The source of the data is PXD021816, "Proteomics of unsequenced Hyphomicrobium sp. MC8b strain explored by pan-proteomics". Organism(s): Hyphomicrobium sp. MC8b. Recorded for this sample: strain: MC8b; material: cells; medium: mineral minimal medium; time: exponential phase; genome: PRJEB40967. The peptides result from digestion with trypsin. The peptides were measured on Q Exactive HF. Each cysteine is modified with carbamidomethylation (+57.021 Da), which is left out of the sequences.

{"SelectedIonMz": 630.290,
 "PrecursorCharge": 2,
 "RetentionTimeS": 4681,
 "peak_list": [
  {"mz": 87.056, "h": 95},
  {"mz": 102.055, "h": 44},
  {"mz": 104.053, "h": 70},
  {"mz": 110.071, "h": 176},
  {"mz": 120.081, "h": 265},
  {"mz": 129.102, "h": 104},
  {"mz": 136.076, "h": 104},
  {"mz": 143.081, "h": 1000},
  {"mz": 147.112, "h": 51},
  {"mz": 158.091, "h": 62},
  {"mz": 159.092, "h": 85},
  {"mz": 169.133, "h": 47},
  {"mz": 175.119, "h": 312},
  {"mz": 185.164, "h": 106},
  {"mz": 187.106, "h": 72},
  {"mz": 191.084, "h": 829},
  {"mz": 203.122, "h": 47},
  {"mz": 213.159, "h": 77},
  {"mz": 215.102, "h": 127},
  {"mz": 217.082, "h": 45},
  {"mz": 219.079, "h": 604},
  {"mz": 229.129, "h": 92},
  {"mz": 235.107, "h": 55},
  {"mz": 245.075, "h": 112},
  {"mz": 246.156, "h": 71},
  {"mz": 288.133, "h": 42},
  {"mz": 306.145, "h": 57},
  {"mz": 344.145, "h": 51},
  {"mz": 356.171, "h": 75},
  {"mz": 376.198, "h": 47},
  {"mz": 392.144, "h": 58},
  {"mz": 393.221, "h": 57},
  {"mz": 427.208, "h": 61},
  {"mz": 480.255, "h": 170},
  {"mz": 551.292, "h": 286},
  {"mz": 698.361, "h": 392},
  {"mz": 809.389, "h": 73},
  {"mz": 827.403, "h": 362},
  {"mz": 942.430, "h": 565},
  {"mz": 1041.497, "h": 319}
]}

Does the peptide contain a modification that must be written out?
No modification to report.

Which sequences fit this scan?
#1 SMVDEFASFAR (0.99)

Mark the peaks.
175.119: y1
246.156: y2
393.221: y3
480.255: y4
551.292: y5
698.361: y6
827.403: y7
942.430: y8
1041.497: y9
219.079: b2
158.091: y1-NH3
229.129: y2-NH3
376.198: y3-NH3
809.389: y7-H2O
191.084: a2
187.106: int. VD-CO
215.102: int. VD
217.082: int. DE-CO
235.107: int. SF
245.075: int. DE
288.133: int. FAS-H2O
306.145: int. FAS
344.145: int. VDE
392.144: int. DEF
102.055: imm(E)
104.053: imm(M)
120.081: imm(F)

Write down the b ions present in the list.
b2.

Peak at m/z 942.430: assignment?
The peak at m/z 942.430 is assigned to y8, which represents the last 8 residues (DEFASFAR), charge 1+.

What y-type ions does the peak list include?
y1, y2, y3, y4, y5, y6, y7, y8 and y9.

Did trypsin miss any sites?
Count: 0.